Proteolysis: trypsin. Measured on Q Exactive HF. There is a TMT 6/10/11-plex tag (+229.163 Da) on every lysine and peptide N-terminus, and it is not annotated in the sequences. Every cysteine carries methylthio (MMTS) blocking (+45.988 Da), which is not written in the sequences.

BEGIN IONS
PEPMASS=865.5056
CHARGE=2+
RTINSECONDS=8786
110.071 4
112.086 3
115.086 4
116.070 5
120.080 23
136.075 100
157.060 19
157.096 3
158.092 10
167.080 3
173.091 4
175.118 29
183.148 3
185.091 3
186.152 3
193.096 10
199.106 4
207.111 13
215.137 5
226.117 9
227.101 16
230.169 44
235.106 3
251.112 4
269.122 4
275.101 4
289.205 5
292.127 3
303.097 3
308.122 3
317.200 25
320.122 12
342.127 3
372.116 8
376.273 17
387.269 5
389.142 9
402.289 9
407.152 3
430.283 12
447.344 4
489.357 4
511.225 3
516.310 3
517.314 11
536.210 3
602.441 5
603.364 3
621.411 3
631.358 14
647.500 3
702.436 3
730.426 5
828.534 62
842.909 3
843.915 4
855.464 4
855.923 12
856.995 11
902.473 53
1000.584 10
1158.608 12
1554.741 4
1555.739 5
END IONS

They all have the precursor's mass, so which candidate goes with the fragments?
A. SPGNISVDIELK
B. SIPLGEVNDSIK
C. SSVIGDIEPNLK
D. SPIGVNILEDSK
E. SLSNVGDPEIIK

E. Totals of matched b and y ions: 3 for A, 4 for B, 3 for C, 2 for D and 11 for E.

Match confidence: near certain
Identified fragments: 230.169: cleaved tag | 289.205: a1 | 317.200: b1 | 342.127: internal DPE | 376.273: y1 | 402.289: a2 | 430.283: b2 | 489.357: y2 | 517.314: b3 | 602.441: y3 | 603.364: a4 | 631.358: b4 | 702.436: a5 | 730.426: b5 | 828.534: y5 | 856.995: p-NH3(2+) | 902.473: b7 | 1000.584: y7